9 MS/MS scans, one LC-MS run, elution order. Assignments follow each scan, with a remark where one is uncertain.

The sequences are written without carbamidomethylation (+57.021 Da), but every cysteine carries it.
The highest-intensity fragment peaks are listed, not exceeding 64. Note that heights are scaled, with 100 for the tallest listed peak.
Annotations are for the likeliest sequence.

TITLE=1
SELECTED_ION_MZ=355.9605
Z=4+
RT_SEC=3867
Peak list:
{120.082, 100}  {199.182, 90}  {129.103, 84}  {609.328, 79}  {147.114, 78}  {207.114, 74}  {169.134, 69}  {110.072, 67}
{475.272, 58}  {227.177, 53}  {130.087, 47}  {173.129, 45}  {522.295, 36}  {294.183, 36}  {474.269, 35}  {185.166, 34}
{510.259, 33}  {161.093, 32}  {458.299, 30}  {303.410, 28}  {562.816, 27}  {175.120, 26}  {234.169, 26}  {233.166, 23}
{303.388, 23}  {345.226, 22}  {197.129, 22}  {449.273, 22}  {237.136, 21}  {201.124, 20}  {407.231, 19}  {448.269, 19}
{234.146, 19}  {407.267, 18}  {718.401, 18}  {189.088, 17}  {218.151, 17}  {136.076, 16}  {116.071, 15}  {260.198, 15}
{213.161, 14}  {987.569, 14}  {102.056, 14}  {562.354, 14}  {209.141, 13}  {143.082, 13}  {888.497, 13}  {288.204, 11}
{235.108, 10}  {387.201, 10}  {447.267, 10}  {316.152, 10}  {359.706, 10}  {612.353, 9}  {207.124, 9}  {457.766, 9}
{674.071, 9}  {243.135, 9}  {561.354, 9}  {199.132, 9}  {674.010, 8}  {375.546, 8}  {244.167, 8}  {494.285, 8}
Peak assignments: 102.056 (imm. E), 110.072 (imm. H), 129.103 (y1-H2O), 130.087 (y1-NH3), 136.076 (imm. Y), 147.114 (y1), 169.134 (a2), 197.129 (b2), 294.183 (int. PVP), 375.546 (y9+++), 407.231 (y3), 457.766 (b8++), 494.285 (y8++), 562.816 (y9++), 612.353 (y10++), 718.401 (int. PVHVER), 888.497 (y7), 987.569 (y8)
Match: VPVHVERPVPYK isolated at M+1 (0.99)
Monoisotopic mass: 1418.8034 Da
Measured neutral mass: 1419.813 Da (M+1 peak)
Order not shown by the fragments: V1-P2, E6-P8, P10-Y11

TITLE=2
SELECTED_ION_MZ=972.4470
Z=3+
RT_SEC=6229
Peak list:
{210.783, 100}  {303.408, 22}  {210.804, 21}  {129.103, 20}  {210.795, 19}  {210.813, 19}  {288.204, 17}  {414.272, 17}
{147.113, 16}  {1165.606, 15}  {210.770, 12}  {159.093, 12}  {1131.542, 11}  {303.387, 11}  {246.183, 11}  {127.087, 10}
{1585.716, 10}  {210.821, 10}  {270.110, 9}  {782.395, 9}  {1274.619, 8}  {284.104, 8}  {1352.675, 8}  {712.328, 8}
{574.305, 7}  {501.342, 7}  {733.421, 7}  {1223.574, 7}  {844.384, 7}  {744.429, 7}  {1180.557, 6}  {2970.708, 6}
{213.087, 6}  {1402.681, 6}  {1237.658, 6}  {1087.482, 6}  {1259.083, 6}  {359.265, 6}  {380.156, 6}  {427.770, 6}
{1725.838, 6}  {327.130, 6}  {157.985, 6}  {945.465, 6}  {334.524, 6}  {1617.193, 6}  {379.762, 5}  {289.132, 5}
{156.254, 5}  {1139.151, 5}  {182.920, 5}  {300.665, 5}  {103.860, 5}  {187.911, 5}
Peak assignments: 127.087 (a2), 129.103 (y1-H2O), 147.113 (y1), 159.093 (imm. W), 270.110 (b3), 327.130 (b4), 380.156 (b5-H2O), 414.272 (y4), 574.305 (y5), 712.328 (b9), 782.395 (y7), 945.465 (y8), 1131.542 (y9), 1223.574 (y22++), 1259.083 (y23++)
Match: GPN[Deamidated]GAASGVAAQHSQCFAAWYAHCPGLK isolated at M+1 (0.90)
Monoisotopic mass: 2913.3075 Da
Measured neutral mass: 2914.319 Da (M+1 peak)
Order not shown by the fragments: G1-N3, S7-V9, A10-A19, A22-H23, P25-L27

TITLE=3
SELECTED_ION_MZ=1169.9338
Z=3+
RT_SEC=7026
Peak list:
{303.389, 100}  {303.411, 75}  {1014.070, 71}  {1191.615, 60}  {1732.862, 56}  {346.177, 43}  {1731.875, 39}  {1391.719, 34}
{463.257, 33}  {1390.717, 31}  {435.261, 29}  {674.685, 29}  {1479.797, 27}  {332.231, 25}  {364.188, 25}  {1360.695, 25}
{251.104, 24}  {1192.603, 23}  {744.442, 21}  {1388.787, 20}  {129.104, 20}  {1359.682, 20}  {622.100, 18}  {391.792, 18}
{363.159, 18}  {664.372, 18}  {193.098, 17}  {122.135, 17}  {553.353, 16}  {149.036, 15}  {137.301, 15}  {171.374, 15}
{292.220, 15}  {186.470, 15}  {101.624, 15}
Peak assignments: 129.104 (y1-H2O), 251.104 (b2), 332.231 (y3), 346.177 (b3-H2O), 364.188 (b3), 435.261 (a4), 463.257 (b4), 744.442 (y7), 1191.615 (b11), 1731.875 (y17)
Match: YSLVVEN[Deamidated]GKVTELNVEPDGTGLSCSLANNIGKK isolated at M+1 (0.45) / YSLVVENGKVTELN[Deamidated]VEPDGTGLSCSLANNIGKK isolated at M+1 (0.10)
Measured neutral mass: 3506.780 Da (M+1 peak)

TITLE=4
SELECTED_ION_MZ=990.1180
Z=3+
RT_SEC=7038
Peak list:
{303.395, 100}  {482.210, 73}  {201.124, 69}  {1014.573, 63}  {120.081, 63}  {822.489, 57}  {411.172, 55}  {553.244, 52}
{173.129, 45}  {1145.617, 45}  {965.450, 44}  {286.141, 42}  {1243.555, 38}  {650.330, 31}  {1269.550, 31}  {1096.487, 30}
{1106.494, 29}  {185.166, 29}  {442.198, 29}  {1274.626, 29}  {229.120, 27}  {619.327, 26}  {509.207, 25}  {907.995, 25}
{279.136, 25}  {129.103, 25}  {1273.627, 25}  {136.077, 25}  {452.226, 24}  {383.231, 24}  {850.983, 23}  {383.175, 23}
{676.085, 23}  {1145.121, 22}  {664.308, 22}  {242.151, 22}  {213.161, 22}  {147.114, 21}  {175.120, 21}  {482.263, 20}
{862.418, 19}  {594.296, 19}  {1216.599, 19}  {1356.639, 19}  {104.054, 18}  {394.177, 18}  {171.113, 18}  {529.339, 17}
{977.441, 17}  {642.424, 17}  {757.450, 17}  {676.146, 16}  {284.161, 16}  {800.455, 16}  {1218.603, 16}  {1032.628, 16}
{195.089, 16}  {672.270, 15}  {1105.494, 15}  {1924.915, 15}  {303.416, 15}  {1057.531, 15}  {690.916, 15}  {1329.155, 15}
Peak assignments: 104.054 (imm. M), 120.081 (imm. F), 129.103 (y1-H2O), 136.077 (imm. Y), 147.114 (y1), 195.089 (b2), 242.151 (int. IGA), 619.327 (y5), 650.330 (b6), 862.418 (y7), 965.450 (b9), 977.441 (y8), 1096.487 (b10), 1106.494 (y9), 1243.555 (b11), 1269.550 (y10), 1356.639 (b12)
Match: GHLDNISNNMFIGATNYEN[Deamidated]NEMNNIK (0.85)
Monoisotopic mass: 2967.3127 Da
Measured neutral mass: 2967.332 Da
Order not shown by the fragments: G1-H2, L3-I6, S7-N9, G13-N16, N20-E21, M22-I25

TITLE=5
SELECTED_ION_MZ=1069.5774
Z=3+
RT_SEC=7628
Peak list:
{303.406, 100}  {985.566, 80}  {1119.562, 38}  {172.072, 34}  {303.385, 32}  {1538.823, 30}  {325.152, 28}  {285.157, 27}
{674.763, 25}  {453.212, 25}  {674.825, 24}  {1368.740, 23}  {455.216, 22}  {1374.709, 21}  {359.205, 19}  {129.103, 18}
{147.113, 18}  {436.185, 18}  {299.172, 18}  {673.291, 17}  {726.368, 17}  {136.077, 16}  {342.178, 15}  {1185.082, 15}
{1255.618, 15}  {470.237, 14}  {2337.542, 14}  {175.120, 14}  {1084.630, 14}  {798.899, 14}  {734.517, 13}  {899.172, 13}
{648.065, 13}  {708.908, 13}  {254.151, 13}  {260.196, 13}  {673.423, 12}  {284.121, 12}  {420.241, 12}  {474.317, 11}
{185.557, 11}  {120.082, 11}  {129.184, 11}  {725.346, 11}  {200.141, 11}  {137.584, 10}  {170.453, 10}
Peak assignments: 129.103 (y1-H2O), 147.113 (y1), 172.072 (b2), 254.151 (int. VPG), 260.196 (y2), 285.157 (b3), 299.172 (int. LGQ), 325.152 (b4-NH3), 342.178 (b4), 453.212 (b5-NH3), 455.216 (int. PDEL), 470.237 (b5), 985.566 (y9), 1084.630 (y10), 1538.823 (b15)
Match: GNLGQPTSVSHPHLIQPDELVPGVELTEIK isolated at M+2 (0.85)
Monoisotopic mass: 3203.6826 Da
Measured neutral mass: 3205.710 Da (M+2 peak)
Order not shown by the fragments: G1-N2, P6-I15, Q16-L20, P22-E28

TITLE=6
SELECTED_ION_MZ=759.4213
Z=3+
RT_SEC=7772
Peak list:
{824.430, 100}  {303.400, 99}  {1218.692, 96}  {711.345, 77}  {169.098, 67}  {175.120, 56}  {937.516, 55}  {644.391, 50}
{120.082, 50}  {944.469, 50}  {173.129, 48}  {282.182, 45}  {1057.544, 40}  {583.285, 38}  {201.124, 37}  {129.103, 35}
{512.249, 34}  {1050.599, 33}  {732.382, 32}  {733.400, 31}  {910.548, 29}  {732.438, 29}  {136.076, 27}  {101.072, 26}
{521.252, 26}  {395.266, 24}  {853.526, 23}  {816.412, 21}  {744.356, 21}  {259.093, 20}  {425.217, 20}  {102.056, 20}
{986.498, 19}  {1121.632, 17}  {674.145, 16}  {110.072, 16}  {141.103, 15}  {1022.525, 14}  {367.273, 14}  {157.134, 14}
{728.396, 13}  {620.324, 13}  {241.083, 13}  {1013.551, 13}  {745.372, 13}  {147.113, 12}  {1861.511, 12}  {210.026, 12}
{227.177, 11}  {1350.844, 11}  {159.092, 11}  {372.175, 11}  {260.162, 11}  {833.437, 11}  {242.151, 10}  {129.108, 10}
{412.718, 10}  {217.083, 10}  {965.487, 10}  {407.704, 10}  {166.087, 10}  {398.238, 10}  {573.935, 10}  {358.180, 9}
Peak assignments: 101.072 (imm. Q), 102.056 (imm. E), 136.076 (imm. Y), 141.103 (int. PA-CO), 169.098 (int. PA), 173.129 (a2), 175.120 (y1), 201.124 (b2), 217.083 (int. TD), 227.177 (int. LI), 242.151 (int. QL), 282.182 (int. LPA), 395.266 (int. LPAL), 412.718 (y7++), 425.217 (y3), 512.249 (y4), 583.285 (y5), 711.345 (y6), 745.372 (b7), 816.412 (b8), 824.430 (y7), 937.516 (y8), 944.469 (b9), 1050.599 (y9), 1121.632 (y10), 1218.692 (y11)
Match: TVEKTDAAQLPALIIQASSYR isolated at M+1 (0.99)
Monoisotopic mass: 2274.2220 Da
Measured neutral mass: 2275.242 Da (M+1 peak)
Order not shown by the fragments: T1-V2, E3-A7, S19-Y20

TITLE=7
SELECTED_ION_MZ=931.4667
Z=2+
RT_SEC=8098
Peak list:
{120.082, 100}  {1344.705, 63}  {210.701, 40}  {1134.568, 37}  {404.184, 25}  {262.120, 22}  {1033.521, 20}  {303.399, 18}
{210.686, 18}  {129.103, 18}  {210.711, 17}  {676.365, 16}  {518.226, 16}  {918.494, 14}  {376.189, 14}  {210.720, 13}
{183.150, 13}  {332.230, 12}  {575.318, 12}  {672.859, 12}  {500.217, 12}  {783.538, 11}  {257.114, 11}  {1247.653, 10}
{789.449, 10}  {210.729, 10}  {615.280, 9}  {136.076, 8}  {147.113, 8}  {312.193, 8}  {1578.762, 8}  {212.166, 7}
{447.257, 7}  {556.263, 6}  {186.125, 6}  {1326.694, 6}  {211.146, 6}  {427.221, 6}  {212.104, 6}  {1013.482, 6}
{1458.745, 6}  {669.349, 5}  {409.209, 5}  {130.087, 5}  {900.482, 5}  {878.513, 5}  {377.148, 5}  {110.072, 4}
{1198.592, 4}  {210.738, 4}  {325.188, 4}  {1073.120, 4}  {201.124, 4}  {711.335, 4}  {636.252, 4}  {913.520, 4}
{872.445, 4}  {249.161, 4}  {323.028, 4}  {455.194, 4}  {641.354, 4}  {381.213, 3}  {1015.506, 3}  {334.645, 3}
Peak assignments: 120.082 (imm. F), 129.103 (y1-H2O), 130.087 (y1-NH3), 147.113 (y1), 183.150 (int. PL-CO), 186.125 (int. GK), 211.146 (int. PL), 212.104 (int. NP), 257.114 (b2), 262.120 (int. FN), 312.193 (int. PLT), 325.188 (int. NPL), 332.230 (y3), 376.189 (a3), 377.148 (int. DFN), 404.184 (b3), 427.221 (int. PLTD), 447.257 (y4), 500.217 (b4-H2O), 518.226 (b4), 556.263 (int. PLTDE), 575.318 (y6), 615.280 (b5), 669.349 (int. PLTDEL), 672.859 (y13++), 676.365 (y7), 711.335 (b6-NH3), 789.449 (y8), 900.482 (y9-H2O), 918.494 (y9), 1015.506 (y10-H2O), 1033.521 (y10), 1134.568 (y11), 1247.653 (y12), 1326.694 (y13-H2O), 1344.705 (y13), 1458.745 (y14)
Match: [Formyl]-LDFNPLTDELTGADGKK (0.85)
Monoisotopic mass: 1860.9105 Da
Measured neutral mass: 1860.919 Da
Order not shown by the fragments: L1-D2, G12-A13, G15-K16

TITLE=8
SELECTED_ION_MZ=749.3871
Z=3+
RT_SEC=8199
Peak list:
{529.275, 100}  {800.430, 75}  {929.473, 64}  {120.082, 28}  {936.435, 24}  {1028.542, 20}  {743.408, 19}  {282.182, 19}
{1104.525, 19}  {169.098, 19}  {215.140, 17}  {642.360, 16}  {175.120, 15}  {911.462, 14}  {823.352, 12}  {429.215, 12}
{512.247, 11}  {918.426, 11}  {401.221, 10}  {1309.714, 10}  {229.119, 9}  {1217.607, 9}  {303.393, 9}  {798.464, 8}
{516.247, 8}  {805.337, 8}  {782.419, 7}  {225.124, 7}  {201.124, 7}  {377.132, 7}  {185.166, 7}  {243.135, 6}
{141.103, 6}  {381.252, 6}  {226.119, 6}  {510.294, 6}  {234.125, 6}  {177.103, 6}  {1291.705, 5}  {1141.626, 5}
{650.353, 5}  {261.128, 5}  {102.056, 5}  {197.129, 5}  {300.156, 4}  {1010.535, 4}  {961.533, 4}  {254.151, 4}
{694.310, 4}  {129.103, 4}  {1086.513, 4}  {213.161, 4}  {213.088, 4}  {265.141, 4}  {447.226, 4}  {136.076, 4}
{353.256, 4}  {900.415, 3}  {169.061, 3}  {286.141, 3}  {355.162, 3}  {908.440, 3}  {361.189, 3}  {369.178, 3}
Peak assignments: 102.056 (a1), 120.082 (imm. F), 141.103 (int. PA-CO), 169.098 (int. PA), 175.120 (y1), 185.166 (int. LV-CO), 201.124 (int. DI-CO), 213.161 (int. LV), 215.140 (a2), 225.124 (b2-H2O), 226.119 (int. PQ), 229.119 (int. DI), 243.135 (b2), 265.141 (y4++), 282.182 (int. IPA), 286.141 (int. VEG), 300.156 (b3), 355.162 (int. PQE), 377.132 (int. SSSD), 381.252 (int. PALV), 429.215 (b4-H2O), 447.226 (b4), 510.294 (int. PALVE), 512.247 (y4-NH3), 516.247 (b5-H2O), 529.275 (y4), 642.360 (y5), 743.408 (y6), 782.419 (y7-H2O), 800.430 (y7), 805.337 (b8-H2O), 823.352 (b8), 908.440 (a9), 911.462 (y8-H2O), 918.426 (b9-H2O), 929.473 (y8), 936.435 (b9), 1010.535 (y9-H2O), 1028.542 (y9), 1086.513 (b11-H2O), 1104.525 (b11), 1141.626 (y10), 1217.607 (b12), 1291.705 (y12-H2O), 1309.714 (y12)
Match: ELGFSSSDIPALVEGTLPQER isolated at M+1 (0.99)
Monoisotopic mass: 2244.1274 Da
Measured neutral mass: 2245.139 Da (M+1 peak)
Order not shown by the fragments: E1-L2, S5-D8, P10-A11, P18-E20

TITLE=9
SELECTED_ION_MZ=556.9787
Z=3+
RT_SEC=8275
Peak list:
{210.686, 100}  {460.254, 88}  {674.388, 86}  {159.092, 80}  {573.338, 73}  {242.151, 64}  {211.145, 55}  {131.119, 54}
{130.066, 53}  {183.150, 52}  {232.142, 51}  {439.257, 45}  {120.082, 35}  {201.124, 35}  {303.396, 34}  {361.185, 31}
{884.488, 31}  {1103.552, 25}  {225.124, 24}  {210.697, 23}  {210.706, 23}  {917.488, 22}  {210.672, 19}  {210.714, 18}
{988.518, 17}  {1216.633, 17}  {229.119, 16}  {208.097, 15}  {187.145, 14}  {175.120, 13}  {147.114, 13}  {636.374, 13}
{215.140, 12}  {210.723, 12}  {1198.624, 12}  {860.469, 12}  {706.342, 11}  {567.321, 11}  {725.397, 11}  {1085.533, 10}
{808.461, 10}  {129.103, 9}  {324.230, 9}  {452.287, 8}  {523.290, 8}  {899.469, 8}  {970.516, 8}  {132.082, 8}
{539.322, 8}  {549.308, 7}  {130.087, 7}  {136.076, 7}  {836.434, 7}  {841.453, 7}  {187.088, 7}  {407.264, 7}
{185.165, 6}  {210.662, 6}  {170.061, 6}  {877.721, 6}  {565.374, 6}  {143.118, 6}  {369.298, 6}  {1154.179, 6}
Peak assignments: 159.092 (imm. W), 175.120 (y1), 183.150 (int. PL-CO), 187.145 (int. TL-CO), 201.124 (int. LD-CO), 211.145 (int. PL), 215.140 (int. TL), 225.124 (b2-NH3), 229.119 (int. LD), 232.142 (y2), 242.151 (b2), 324.230 (int. PLL), 361.185 (y3), 439.257 (int. PLLD), 452.287 (b4), 460.254 (y4), 565.374 (b5), 567.321 (int. PLLDAG), 573.338 (y5), 674.388 (y6), 808.461 (b8), 860.469 (y7), 917.488 (y8), 970.516 (y9-H2O), 988.518 (y9), 1085.533 (y10-H2O), 1103.552 (y10), 1198.624 (y11-H2O), 1216.633 (y11)
Match: LQPLLDAGWTLVEGR isolated at M+1 (0.99)
Monoisotopic mass: 1666.9043 Da
Measured neutral mass: 1667.914 Da (M+1 peak)
Order not shown by the fragments: L1-Q2, P3-L4

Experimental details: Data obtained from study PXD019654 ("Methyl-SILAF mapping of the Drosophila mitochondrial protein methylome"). Species sampled: Drosophila melanogaster. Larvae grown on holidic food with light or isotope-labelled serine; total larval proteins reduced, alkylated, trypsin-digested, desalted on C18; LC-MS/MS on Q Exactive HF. Protease used: trypsin. The spectra were recorded with HCD fragmentation.